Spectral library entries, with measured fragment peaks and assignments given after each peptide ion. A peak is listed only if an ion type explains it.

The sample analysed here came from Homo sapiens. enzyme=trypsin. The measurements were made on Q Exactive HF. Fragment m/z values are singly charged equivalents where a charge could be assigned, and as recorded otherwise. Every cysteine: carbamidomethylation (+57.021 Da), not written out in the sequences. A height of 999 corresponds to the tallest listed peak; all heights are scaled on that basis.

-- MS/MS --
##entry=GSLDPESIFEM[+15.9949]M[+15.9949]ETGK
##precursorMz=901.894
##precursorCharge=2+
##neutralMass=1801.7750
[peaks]
    940.403|999 <y8-CH4SO>
    240.134|746 <b3-H2O>
    314.134|491 <int. PES>
    1004.405|461 <y8>
    1204.520|451 <y10>
    664.294|438 <y6-CH4SO>
    1366.608|404 <y12-CH4SO>
    296.123|332 <int. PES-H2O>
    145.060|300 <b2>
    373.172|298 <b4>
    147.113|231 <y1>
    793.335|228 <y7-CH4SO>
    305.181|227 <y3>
    715.807|222 <y12++>
    355.160|202 <b4-H2O>
    728.294|194 <y6>
    258.144|188 <b3>
    204.134|185 <y2>
    1430.606|182 <y12>
    857.332|164 <y7>
    1053.487|158 <y9-CH4SO>
    316.149|154 <int. SLD>
Confidence: 99%

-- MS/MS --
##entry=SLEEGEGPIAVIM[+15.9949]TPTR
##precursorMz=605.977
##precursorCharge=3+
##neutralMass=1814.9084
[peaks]
    173.128|999 <a2>
    201.123|890 <b2>
    621.303|568 <y5>
    734.382|531 <y6>
    457.249|468 <y4-NH3>
    840.490|460 <y8-CH4SO>
    904.482|409 <y8>
    670.389|382 <y6-CH4SO>
    183.148|359 <int. PI-CO>
    185.165|356 <int. VI-CO>
    833.449|306 <y7>
    175.119|304 <y1>
    557.302|303 <y5-CH4SO>
    474.264|292 <y4>
    702.293|215 <b7>
    373.219|210 <y3>
    769.451|175 <y7-CH4SO>
    213.159|166 <int. VI>
    211.143|164 <int. PI>
    183.112|148 <b2-H2O>
    187.071|145 <int. EG>
    158.092|139 <y1-NH3>
    155.081|136 <int. GP>
Confidence: 99%

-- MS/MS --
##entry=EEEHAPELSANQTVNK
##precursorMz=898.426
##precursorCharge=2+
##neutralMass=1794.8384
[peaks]
    1200.612|999 <y11>
    1795.842|570 <p>
    507.179|550 <b4-H2O>
    596.225|502 <b5>
    578.218|418 <b5-H2O>
    525.192|410 <b4>
    261.155|379 <y2>
    568.236|335 <a5>
    267.107|257 <int. EH>
    497.197|201 <a4>
    209.102|197 <int. HA>
    360.221|179 <y3>
    1271.648|165 <y12>
    861.429|155 <y8>
    244.128|142 <y2-NH3>
    1183.589|140 <y11-NH3>
    703.378|124 <y6>
    974.522|121 <y9>
    889.911|120 <p-NH3++>
    935.414|119 <b8>
    461.264|109 <y4>
    186.088|104 <int. AN>
    338.143|101 <int. EHA>
    249.098|96 <int. EH-H2O>
    147.113|89 <y1>
Confidence: 99%